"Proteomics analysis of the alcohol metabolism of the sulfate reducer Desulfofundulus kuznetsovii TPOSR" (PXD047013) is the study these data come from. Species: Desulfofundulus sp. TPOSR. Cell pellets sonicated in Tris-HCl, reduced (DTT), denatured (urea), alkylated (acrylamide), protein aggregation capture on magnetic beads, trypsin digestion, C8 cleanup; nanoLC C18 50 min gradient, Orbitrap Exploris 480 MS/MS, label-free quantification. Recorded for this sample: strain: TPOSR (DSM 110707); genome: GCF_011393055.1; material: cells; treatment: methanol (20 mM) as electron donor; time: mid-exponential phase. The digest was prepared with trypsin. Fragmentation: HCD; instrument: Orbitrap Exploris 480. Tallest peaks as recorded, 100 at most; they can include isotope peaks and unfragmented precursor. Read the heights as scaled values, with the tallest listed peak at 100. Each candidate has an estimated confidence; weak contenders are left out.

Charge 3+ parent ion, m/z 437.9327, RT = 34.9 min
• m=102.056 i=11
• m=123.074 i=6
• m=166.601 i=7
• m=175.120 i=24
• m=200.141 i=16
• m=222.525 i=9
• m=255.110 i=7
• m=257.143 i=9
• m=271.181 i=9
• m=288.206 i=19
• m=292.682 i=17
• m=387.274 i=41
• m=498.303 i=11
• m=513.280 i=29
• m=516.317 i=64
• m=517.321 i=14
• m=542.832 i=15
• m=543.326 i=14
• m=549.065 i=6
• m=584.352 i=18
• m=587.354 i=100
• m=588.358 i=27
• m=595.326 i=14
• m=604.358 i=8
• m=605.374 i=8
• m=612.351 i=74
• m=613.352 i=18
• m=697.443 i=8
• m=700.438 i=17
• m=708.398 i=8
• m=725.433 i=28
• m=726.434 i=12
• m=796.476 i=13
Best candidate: NIREVLAEVIR, high
Mods: none
Calculated monoisotopic mass: 1310.7670 Da
Precursor mass error: +7.0 ppm
Cleavages seen: 8 of 10
Stretches of unproven order: N1-I2, R3-E4
Peak labels: 175.120 -> y1, 288.206 -> y2, 387.274 -> y3, 516.317 -> y4, 587.354 -> y5, 700.438 -> y6, 542.832 -> y9(2+), 513.280 -> b4, 257.143 -> b4(2+), 612.351 -> b5, 725.433 -> b6, 796.476 -> b7, 271.181 -> y2-NH3, 498.303 -> y4-H2O, 595.326 -> b5-NH3, 200.141 -> a2, 584.352 -> a5, 697.443 -> a6, 102.056 -> imm(E), 517.321 -> y4+i, 588.358 -> y5+i, 613.352 -> b5+i, 726.434 -> b6+i